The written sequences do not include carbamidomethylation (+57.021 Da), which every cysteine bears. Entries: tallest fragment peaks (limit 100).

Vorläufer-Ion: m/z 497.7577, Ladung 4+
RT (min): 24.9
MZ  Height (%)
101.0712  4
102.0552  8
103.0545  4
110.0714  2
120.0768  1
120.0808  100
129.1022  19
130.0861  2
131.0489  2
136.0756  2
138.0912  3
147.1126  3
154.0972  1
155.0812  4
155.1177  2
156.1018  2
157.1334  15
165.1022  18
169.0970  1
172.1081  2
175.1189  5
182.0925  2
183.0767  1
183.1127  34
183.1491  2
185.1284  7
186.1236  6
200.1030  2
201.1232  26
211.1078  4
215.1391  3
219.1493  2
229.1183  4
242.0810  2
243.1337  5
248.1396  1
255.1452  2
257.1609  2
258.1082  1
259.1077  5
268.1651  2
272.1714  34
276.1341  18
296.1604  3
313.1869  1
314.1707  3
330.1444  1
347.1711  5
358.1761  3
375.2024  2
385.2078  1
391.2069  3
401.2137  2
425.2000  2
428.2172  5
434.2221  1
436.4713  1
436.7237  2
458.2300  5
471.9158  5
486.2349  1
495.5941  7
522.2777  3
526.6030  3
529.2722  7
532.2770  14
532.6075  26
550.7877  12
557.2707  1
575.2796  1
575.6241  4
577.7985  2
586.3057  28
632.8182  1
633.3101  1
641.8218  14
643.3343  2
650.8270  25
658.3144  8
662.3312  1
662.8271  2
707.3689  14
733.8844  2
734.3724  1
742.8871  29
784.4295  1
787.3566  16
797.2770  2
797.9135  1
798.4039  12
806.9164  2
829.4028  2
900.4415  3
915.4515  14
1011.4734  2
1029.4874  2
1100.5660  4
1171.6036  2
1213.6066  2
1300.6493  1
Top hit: EVFQALEAGKKEEQEPR
Estimated confidence: confident, 99%
Chemical formula: C86H138N24O30 | Theoretical neutral mass: 1987.0011 Da | Cleavages seen: 15 of 16 | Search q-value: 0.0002 | Protein match: Xin actin-binding repeat-containing protein 1 (XIRP1, Q702N8) | Location: 698-714 | Residues whose order the peaks leave open: E1-V2
Fragment assignments:
| m/z | ion |
|---|---|
| 175.1189 | y1 |
| 272.1714 | y2 |
| 401.2137 | y3 |
| 529.2722 | y4 |
| 658.3144 | y5 |
| 787.3566 | y6 |
| 915.4515 | y7 |
| 458.2300 | y7++ |
| 522.2777 | y8++ |
| 1100.5660 | y9 |
| 550.7877 | y9++ |
| 1171.6036 | y10 |
| 586.3057 | y10++ |
| 391.2069 | y10+++ |
| 1300.6493 | y11 |
| 650.8270 | y11++ |
| 434.2221 | y11+++ |
| 707.3689 | y12++ |
| 471.9158 | y12+++ |
| 742.8871 | y13++ |
| 495.5941 | y13+++ |
| 806.9164 | y14++ |
| 229.1183 | b2 |
| 575.2796 | b5 |
| 255.1452 | y2-NH3 |
| 577.7985 | y10-NH3++ |
| 641.8218 | y11-H2O++ |
| 733.8844 | y13-H2O++ |
| 734.3724 | y13-NH3++ |
| 797.9135 | y14-H2O++ |
| 798.4039 | y14-NH3++ |
| 211.1078 | b2-H2O |
| 358.1761 | b3-H2O |
| 486.2349 | b4-H2O |
| 557.2707 | b5-H2O |
| 102.0552 | a1 |
| 201.1232 | a2 |
| 157.1334 | internal AL-CO |
| 172.1081 | internal QA-CO |
| 185.1284 | internal AL |
| 186.1236 | internal GK |
| 200.1030 | internal QA |
| 215.1391 | internal LE-CO |
| 243.1337 | internal LE |
| 248.1396 | internal FQ-CO |
| 257.1609 | internal AGK |
| 258.1082 | internal EQ |
| 276.1341 | internal FQ |
| 296.1604 | internal ALE-H2O |
| 313.1869 | internal QAL |
| 314.1707 | internal ALE |
| 347.1711 | internal FQA |
| 375.2024 | internal VFQ |
| 385.2078 | internal ALEA |
| 101.0712 | imm(Q) |
| 120.0808 | imm(F) |

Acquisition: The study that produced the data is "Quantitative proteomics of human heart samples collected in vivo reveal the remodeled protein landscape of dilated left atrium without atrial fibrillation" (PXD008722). Material from Homo sapiens was analysed. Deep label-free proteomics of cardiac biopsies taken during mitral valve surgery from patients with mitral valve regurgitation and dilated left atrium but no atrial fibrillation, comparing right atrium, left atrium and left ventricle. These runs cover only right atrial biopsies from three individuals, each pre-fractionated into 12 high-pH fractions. Protease: trypsin. Fragmentation was carried out by HCD, with Q Exactive as the instrument.